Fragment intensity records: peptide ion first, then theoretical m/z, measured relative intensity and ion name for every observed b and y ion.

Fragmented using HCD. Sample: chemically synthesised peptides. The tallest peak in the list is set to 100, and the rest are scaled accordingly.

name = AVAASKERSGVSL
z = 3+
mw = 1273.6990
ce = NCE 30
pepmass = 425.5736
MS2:
132.102	64 <y(1)>,
171.113	77 <b(2)>,
219.134	46 <y(2)>,
242.150	28 <b(3)>,
438.251	6 <y(8)++>,
479.259	16 <b(10)++>,
481.767	25 <y(9)++>,
517.285	20 <y(10)++>,
528.793	9 <b(11)++>,
552.804	100 <y(11)++>,
572.309	22 <b(12)++>,
602.338	11 <y(12)++>,
618.357	9 <y(6)>,
747.400	22 <y(7)>,
875.495	11 <y(8)>,
962.527	18 <y(9)>

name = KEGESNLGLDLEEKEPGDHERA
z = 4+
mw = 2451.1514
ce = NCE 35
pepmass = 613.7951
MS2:
246.156	9 <y(2)>,
256.632	9 <y(4)++>,
258.145	12 <b(2)>,
314.146	7 <y(5)++>,
315.166	5 <b(3)>,
323.146	3 <b(6)++>,
342.657	2 <y(6)++>,
346.837	1 <y(9)+++>,
375.199	10 <y(3)>,
379.688	5 <b(7)++>,
391.183	46 <y(7)++>,
408.198	5 <b(8)++>,
432.865	1 <y(11)+++>,
444.209	7 <b(4)>,
455.704	2 <y(8)++>,
470.560	9 <y(12)+++>,
508.902	6 <y(13)+++>,
512.258	44 <y(4)>,
519.752	12 <y(9)++>,
522.254	2 <b(10)++>,
531.241	7 <b(5)>,
546.597	2 <y(14)+++>,
565.604	2 <y(15)+++>,
584.273	18 <y(10)++>,
603.299	2 <y(16)+++>,
627.284	11 <y(5)>,
645.284	58 <b(6)>,
648.794	19 <y(11)++>,
684.306	9 <y(6)>,
705.336	18 <y(12)++>,
713.338	2 <y(19)+++>,
758.368	8 <b(7)>,
762.850	32 <y(13)++>,
781.359	100 <y(7)>,
815.389	25 <b(8)>,
819.392	8 <y(14)++>,
836.407	2 <b(15)++>,
847.903	23 <y(15)++>,
904.445	2 <y(16)++>,
910.401	21 <y(8)>,
928.473	2 <b(9)>,
1038.496	7 <y(9)>,
1039.487	3 <b(19)++>,
1043.500	9 <b(10)>,
1167.539	4 <y(10)>,
1296.582	1 <y(11)>

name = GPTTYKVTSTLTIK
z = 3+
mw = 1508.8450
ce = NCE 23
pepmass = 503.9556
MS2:
147.113	9 <y(1)>,
155.081	43 <b(2)>,
256.129	19 <b(3)>,
260.197	2 <y(2)>,
288.192	2 <y(5)++>,
324.671	4 <b(6)++>,
331.708	6 <y(6)++>,
357.177	4 <b(4)>,
361.245	6 <y(3)>,
374.205	6 <b(7)++>,
382.232	11 <y(7)++>,
424.729	11 <b(8)++>,
431.766	4 <y(8)++>,
474.329	6 <y(4)>,
495.813	9 <y(9)++>,
520.240	4 <b(5)>,
575.376	9 <y(5)>,
577.345	28 <y(10)++>,
627.869	55 <y(11)++>,
648.335	4 <b(6)>,
662.408	23 <y(6)>,
678.393	100 <y(12)++>,
747.404	4 <b(7)>,
763.456	17 <y(7)>,
862.524	4 <y(8)>

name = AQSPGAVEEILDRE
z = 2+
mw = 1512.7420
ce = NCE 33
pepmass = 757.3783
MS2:
148.060	2 <y(1)>,
200.103	95 <b(2)>,
287.135	42 <b(3)>,
304.162	37 <y(2)>,
419.188	16 <y(3)>,
441.209	1 <b(5)>,
512.246	4 <b(6)>,
532.273	28 <y(4)>,
611.315	2 <b(7)>,
614.314	100 <y(11)++>,
645.357	26 <y(5)>,
657.830	24 <y(12)++>,
740.357	1 <b(8)>,
774.399	35 <y(6)>,
903.442	69 <y(7)>,
1002.510	46 <y(8)>,
1073.547	23 <y(9)>,
1130.569	40 <y(10)>,
1210.595	2 <b(12)>,
1227.622	88 <y(11)>,
1314.654	52 <y(12)>

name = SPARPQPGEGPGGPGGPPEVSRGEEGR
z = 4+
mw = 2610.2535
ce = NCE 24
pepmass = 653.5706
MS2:
185.092	1 <b(2)>,
232.140	2 <y(2)>,
319.174	2 <b(6)++>,
367.701	1 <b(7)++>,
396.212	5 <b(8)++>,
404.870	2 <y(11)+++>,
412.230	7 <b(4)>,
460.733	16 <b(9)++>,
475.236	53 <y(14)+++>,
489.244	22 <b(10)++>,
494.243	13 <y(15)+++>,
537.770	6 <b(11)++>,
545.601	76 <y(17)+++>,
558.276	2 <y(10)++>,
564.608	62 <y(18)+++>,
566.281	15 <b(12)++>,
594.791	47 <b(13)++>,
606.802	15 <y(11)++>,
607.622	3 <y(19)+++>,
635.313	9 <y(12)++>,
637.342	27 <b(6)>,
643.318	2 <b(14)++>,
658.980	37 <y(21)+++>,
663.823	13 <y(13)++>,
671.829	3 <b(15)++>,
700.339	6 <b(16)++>,
712.350	100 <y(14)++>,
734.017	6 <y(23)+++>,
740.861	23 <y(15)++>,
769.371	19 <y(16)++>,
786.051	1 <y(24)+++>,
791.416	3 <b(8)>,
809.730	5 <y(25)+++>,
817.898	29 <y(17)++>,
846.408	19 <y(18)++>,
910.930	3 <y(19)++>,
911.448	2 <b(20)++>,
920.458	22 <b(9)>,
939.440	2 <y(20)++>,
977.480	23 <b(10)>,
987.967	2 <y(21)++>,
1131.554	3 <b(12)>,
1188.576	10 <b(13)>,
1190.568	1 <b(25)++>